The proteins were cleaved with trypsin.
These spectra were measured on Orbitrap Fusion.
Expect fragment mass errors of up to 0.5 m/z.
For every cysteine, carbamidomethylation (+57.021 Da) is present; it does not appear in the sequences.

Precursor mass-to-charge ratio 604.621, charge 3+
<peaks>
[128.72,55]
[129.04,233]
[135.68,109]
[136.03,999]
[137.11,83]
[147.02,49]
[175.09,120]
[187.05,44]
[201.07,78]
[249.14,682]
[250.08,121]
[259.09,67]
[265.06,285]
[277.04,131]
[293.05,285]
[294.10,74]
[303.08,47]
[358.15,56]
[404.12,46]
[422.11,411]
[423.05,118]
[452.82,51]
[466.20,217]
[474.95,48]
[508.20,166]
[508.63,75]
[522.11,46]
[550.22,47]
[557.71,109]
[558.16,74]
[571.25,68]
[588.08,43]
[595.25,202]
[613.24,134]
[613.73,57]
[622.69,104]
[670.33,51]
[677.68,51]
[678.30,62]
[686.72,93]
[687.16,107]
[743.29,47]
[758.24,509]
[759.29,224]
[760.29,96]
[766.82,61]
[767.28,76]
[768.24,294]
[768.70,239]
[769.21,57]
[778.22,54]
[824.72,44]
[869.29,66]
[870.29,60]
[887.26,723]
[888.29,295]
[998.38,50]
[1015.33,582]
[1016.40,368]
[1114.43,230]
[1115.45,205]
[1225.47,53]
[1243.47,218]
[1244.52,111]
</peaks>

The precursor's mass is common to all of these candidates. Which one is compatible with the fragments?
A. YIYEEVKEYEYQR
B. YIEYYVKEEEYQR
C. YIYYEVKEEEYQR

A - YIYEEVKEYEYQR. Matched b and y ions by option: 16 for A, 9 for B and 8 for C.

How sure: secure
Assigned peaks: 136.03 (imm(Y)) | 175.09 (y1) | 249.14 (a2) | 259.09 (b2-H2O) | 277.04 (b2) | 303.08 (y2) | 422.11 (b3-H2O) | 423.05 (b3-H2O M+1) | 466.20 (y3) | 508.20 (y7²⁺) | 557.71 (y8²⁺) | 595.25 (y4) | 613.24 (y9-H2O²⁺) | 622.69 (y9²⁺) | 677.68 (y10-H2O²⁺) | 687.16 (y10²⁺) | 758.24 (y5) | 759.29 (y5 M+1) | 768.24 (y11²⁺) | 824.72 (y12²⁺) | 869.29 (y6-H2O) | 887.26 (y6) | 888.29 (y6 M+1) | 998.38 (y7-NH3) | 1015.33 (y7) | 1016.40 (y7 M+1) | 1114.43 (y8) | 1115.45 (y8 M+1) | 1225.47 (y9-H2O) | 1243.47 (y9) | 1244.52 (y9 M+1)